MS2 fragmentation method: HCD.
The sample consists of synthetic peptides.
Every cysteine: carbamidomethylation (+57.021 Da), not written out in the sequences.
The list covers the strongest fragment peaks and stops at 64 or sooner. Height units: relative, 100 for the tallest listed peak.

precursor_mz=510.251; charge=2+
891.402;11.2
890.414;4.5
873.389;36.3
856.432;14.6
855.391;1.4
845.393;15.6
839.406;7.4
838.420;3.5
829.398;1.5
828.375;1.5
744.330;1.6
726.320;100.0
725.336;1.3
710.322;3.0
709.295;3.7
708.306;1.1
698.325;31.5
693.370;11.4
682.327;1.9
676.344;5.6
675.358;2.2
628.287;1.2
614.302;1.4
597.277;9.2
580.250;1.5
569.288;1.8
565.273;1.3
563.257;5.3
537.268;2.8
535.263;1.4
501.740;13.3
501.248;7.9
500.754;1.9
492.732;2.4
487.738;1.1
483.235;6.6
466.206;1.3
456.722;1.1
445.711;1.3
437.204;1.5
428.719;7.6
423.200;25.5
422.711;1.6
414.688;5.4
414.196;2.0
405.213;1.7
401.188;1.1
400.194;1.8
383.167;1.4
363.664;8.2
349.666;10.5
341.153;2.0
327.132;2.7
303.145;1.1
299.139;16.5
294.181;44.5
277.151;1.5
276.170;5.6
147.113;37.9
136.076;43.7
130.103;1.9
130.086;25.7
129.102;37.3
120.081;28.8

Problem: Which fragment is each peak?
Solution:
147.113 → y1 +K
294.181 → y2 +F
537.268 → y4 +NE
693.370 → y5 +R
856.432 → y6 +Y
428.719 → y6(2+)
327.132 → b2 +YY
483.235 → b3 +R
597.277 → b4 +N
299.139 → b4(2+)
726.320 → b5 +E
363.664 → b5(2+)
873.389 → b6 +F
129.102 → y1-H2O
130.086 → y1-NH3
276.170 → y2-H2O
405.213 → y3-H2O
675.358 → y5-H2O
676.344 → y5-NH3
838.420 → y6-H2O
839.406 → y6-NH3
466.206 → b3-NH3
580.250 → b4-NH3
708.306 → b5-H2O
709.295 → b5-NH3
698.325 → a5
845.393 → a6
501.248 → p-H2O(2+)
501.740 → p-NH3(2+)
400.194 → int RNE
563.257 → int YRNE
120.081 → imm. F
136.076 → imm. Y

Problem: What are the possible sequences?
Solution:
1. YYRNEFK, confident

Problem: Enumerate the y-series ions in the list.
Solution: y1, y2, y4, y5 and y6.

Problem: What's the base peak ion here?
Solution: At m/z 726.320: b5, corresponding to the first 5 residues (YYRNE), charge 1+.

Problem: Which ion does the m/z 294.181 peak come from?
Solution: It is y2 at m/z 294.181: the last 2 residues (FK), charge 1+.

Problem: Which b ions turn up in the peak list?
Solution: b2, b3, b4, b5 and b6.